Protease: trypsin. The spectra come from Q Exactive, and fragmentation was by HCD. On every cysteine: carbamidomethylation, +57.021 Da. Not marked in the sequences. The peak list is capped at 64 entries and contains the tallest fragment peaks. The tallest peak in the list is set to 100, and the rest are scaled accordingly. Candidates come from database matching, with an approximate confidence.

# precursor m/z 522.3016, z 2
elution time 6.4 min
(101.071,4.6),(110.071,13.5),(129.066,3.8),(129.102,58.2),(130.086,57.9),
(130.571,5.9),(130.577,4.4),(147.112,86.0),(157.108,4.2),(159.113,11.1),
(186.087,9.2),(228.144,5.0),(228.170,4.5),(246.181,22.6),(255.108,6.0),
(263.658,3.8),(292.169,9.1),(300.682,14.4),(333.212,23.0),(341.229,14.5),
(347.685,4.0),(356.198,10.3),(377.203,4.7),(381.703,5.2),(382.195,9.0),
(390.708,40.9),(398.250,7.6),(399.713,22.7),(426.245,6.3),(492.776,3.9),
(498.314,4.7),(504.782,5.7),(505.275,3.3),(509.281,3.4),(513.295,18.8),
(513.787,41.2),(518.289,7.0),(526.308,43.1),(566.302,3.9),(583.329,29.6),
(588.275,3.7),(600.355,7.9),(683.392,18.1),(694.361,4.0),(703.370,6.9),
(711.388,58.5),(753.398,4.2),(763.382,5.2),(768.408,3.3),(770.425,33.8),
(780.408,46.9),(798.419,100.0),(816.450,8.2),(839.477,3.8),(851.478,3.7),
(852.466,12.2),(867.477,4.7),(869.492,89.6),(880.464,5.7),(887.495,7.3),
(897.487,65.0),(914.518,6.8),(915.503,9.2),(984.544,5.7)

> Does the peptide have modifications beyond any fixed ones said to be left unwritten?
No, there is none to report.

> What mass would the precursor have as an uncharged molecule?
In daltons, 1042.589, from (m/z − 1.00728) × 2.

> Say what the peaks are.
y1 +K 147.112, y2 +V 246.181, y3 +S 333.212, y5 +GQ 518.289, y7 +GQ 703.370, y8 +L 816.450, y9 +A 887.495, b2 +RA 228.144, b3 +L 341.229, b4 +G 398.250, b5 +Q 526.308, b5^2+ 263.658, b6 +G 583.329, b6^2+ 292.169, b7 +Q 711.388, b7^2+ 356.198, b8 +S 798.419, b8^2+ 399.713, b9 +V 897.487, y1-H2O 129.102, y1-NH3 130.086, y2-H2O 228.170, b5-NH3 509.281, b6-NH3 566.302, b7-NH3 694.361, b7-NH3^2+ 347.685, b8-H2O 780.408, b8-H2O^2+ 390.708, b9-NH3 880.464, a5 498.314, a7 683.392, a8 770.425, a9 869.492, precursor-H2O^2+ 513.295, precursor-NH3^2+ 513.787, internal GQ 186.087, Q immonium 101.071

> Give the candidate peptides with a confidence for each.
RALGQGQSVK, 99%